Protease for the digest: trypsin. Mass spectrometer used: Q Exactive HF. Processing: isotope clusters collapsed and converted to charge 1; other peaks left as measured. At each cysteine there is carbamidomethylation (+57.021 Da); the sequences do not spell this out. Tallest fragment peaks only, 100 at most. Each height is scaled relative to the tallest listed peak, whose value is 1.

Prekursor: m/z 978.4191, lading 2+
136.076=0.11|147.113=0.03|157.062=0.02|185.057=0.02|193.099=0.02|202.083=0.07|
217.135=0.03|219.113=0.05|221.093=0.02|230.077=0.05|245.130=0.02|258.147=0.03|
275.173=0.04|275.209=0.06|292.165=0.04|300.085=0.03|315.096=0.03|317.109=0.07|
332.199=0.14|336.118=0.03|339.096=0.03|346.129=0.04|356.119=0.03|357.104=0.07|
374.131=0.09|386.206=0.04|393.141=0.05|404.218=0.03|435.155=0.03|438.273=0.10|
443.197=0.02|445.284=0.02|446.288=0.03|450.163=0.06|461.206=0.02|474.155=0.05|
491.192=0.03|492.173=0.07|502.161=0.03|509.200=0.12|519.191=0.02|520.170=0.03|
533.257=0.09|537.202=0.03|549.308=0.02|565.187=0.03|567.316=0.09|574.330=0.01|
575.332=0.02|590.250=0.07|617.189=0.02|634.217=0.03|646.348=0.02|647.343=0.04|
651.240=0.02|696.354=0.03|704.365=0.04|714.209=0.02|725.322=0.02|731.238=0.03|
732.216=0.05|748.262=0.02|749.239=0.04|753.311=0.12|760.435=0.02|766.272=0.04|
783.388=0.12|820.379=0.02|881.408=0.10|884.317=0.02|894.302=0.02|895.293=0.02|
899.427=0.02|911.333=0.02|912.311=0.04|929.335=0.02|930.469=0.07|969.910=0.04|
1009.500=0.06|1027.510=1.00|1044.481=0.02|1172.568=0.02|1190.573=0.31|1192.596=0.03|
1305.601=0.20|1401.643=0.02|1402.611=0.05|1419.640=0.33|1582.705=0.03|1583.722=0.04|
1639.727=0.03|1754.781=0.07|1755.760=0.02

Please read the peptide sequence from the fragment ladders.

Precursor neutral mass is 1954.824 Da (m/z 978.4191, charge state 2+).

y series, C-terminal end first, starting from the mass of water plus a proton (19.018):
y1 147.113: +128.095 = K
y2 275.209: +128.096 = K
y3 438.273: +163.064 = Y
y4 567.316: +129.043 = E
y5 696.354: +129.038 = E
y6 783.388: +87.034 = S
y7 930.469: +147.081 = F
y8 1027.510: +97.041 = P
y9 1190.573: +163.063 = Y
y10 1305.601: +115.028 = D
y11 1419.640: +114.039 = N
y12 1582.705: +163.065 = Y
y13 1639.727: +57.022 = G
End of the y ladder to MH+: 316.10 = a gap, left open

Series: b; read from: N-terminus; start: a proton (1.007):
b2 202.083: +201.076 = a gap that fits N + S (order open)
b3 317.109: +115.026 = D
b4 374.131: +57.022 = G
b5 537.202: +163.071 = Y
b6 651.240: +114.038 = N
b7 766.272: +115.032 = D
b8 929.335: +163.063 = Y

Sequence with mass gaps: <201.076>DGYNDYPFSEEYKK.

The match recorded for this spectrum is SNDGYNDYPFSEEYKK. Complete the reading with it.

SN weighs 201.075, for the gap of 201.076.
Peptide mass: 1954.822 Da (calculated).

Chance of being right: 99%
Identified fragments: 136.076 -> Y immonium, 147.113 -> y1, 185.057 -> b2-17, 193.099 -> internal GY-28, 202.083 -> b2, 217.135 -> internal PF-28, 221.093 -> internal GY, 230.077 -> internal ND, 245.130 -> internal PF, 275.209 -> y2, 292.165 -> internal YK, 300.085 -> b3-17, 317.109 -> b3, 336.118 -> internal DGY, 356.119 -> b4-18, 357.104 -> b4-17, 374.131 -> b4, 393.141 -> internal YND, 438.273 -> y3, 450.163 -> internal NDGY, 461.206 -> internal PFSE, 509.200 -> a5, 519.191 -> b5-18, 520.170 -> b5-17, 537.202 -> b5, 549.308 -> y4-18, 567.316 -> y4, 590.250 -> internal PFSEE, 634.217 -> b6-17, 651.240 -> b6, 696.354 -> y5, 748.262 -> b7-18, 749.239 -> b7-17, 753.311 -> internal PFSEEY, 766.272 -> b7, 783.388 -> y6, 820.379 -> y13(2+), 911.333 -> b8-18, 912.311 -> b8-17, 929.335 -> b8, 930.469 -> y7, 969.910 -> precursor-17(2+), 1009.500 -> y8-18, 1027.510 -> y8, 1172.568 -> y9-18, 1190.573 -> y9, 1305.601 -> y10, 1401.643 -> y11-18, 1402.611 -> y11-17, 1419.640 -> y11, 1582.705 -> y12, 1583.722 -> y12+i, 1639.727 -> y13, 1754.781 -> y14